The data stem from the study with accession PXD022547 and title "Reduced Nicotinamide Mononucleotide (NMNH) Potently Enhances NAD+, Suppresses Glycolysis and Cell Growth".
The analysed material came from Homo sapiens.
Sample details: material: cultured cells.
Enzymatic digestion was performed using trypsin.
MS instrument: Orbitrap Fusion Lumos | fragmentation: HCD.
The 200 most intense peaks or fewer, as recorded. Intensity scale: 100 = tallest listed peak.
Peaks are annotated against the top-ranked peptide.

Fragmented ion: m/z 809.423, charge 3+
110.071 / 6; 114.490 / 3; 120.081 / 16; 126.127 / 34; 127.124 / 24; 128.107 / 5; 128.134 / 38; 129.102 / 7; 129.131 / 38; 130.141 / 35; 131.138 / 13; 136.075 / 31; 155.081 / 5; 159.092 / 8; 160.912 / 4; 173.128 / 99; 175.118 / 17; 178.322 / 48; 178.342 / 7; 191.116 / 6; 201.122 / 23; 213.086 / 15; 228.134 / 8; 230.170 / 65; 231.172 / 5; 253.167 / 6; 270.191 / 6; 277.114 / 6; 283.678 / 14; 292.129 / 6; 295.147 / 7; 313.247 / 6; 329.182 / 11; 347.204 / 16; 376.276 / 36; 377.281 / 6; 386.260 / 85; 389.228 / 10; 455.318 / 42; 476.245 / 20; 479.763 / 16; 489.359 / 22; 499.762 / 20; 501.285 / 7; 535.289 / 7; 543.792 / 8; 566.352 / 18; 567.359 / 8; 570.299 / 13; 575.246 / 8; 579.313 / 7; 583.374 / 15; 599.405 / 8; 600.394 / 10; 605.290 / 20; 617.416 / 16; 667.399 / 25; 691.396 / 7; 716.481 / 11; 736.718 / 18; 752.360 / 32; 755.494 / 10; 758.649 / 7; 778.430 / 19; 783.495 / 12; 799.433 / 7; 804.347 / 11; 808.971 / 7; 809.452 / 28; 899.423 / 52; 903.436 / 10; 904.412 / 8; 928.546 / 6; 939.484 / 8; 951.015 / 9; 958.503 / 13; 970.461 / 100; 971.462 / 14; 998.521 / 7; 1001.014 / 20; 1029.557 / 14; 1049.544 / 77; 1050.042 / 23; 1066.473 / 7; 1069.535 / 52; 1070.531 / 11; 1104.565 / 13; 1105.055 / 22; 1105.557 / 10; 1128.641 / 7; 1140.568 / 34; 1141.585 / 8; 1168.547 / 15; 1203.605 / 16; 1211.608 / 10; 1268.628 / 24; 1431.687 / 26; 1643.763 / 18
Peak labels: y1 +R = 175.118 | y3 +TA = 347.204 | y4 +E = 476.245 | y5 +E = 605.290 | y6 +F = 752.360 | y7 +F = 899.423 | y8 +A = 970.461 | y9 +V = 1069.535 | y10 +A = 1140.568 | y11 +A = 1211.608 | y12 +G = 1268.628 | y13 +Y = 1431.687 | y15 +PD = 1643.763 | y16(2+) +K[+229.1629] = 1001.014 | y17(2+) +P = 1049.544 | b2 +TV = 201.122 | b3 +Q = 329.182 | b5 +PK[+229.1629] = 783.495 | y18-H2O(2+) = 1104.565 | y18-NH3(2+) = 1105.055 | a2 = 173.128 | a5 = 755.494 | PD internal = 213.086 | VQ internal = 228.134 | YGA internal = 292.129 | PK[+229.1629] internal = 455.318 | PDYGAA internal = 575.246 | QPK[+229.1629] internal = 583.374 | PK[+229.1629]PD internal = 667.399 | immonium F = 120.081 | immonium Y = 136.075 | cleaved tag = 230.170 | reporter = 126.127 | reporter = 127.124 | reporter = 128.134 | reporter = 129.131 | reporter = 130.141 | reporter = 131.138 | cleaved tag M+1 = 231.172 | y8 M+1 = 971.462 | y17(2+) M+1 = 1050.042 | y9 M+1 = 1070.531 | y18-NH3(2+) M+1 = 1105.557
Candidates, best first:
* TVQPK[+229.1629]PDYGAAVAFFEETAR - almost certain, 99%
Chemical formula: C108[13C]4H169N26[15N]O33
Theoretical neutral mass: 2425.2481 Da
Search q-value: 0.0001
Taxon: Homo sapiens
Order taken from the database: T1-V2, P6-D7, T18-A19